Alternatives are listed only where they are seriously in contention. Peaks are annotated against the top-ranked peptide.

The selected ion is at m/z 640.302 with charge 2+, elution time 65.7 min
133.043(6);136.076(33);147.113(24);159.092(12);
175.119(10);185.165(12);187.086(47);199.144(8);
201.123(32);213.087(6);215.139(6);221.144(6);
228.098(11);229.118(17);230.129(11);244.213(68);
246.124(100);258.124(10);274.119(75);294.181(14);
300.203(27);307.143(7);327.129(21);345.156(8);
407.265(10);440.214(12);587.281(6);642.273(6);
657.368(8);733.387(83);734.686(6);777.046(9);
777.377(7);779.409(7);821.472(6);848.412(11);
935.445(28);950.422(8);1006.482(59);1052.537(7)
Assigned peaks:
a2 246.124
y6 733.387
b2 274.119
y9 1006.482
int. DL-CO 201.123
y8 935.445
y1 147.113
int. DPN 327.129
int. DL 229.118
y2 294.181
int. PNDL 440.214
immonium W 159.092
y7 848.412
int. WA-CO 230.129
int. WA 258.124
y3 407.265
b3 345.156
int. DP 213.087
int. PNDLF 587.281
Rank 1: SWASDPNDLFK
Probability correct: 0.99
Modifications: none
Elemental formula: C58H82N14O19
Monoisotopic mass: 1278.5881 Da
Share of listed intensity explained: 64%
Observed mass: 1278.589 Da
Residues the ladder does not order: S1-W2, P6-D8

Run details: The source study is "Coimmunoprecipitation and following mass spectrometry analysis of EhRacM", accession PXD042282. The sample analysed here came from Entamoeba histolytica HM-1:IMSS. Sample details: strain: HM-1:IMSS; material: trophozoites; genotype: empty vector (pEhEx-HA mock); treatment: DSP crosslinking; medium: BIS medium; extract: anti-HA co-immunoprecipitation eluate. Protease: trypsin. Spectra were acquired on Orbitrap Fusion Lumos.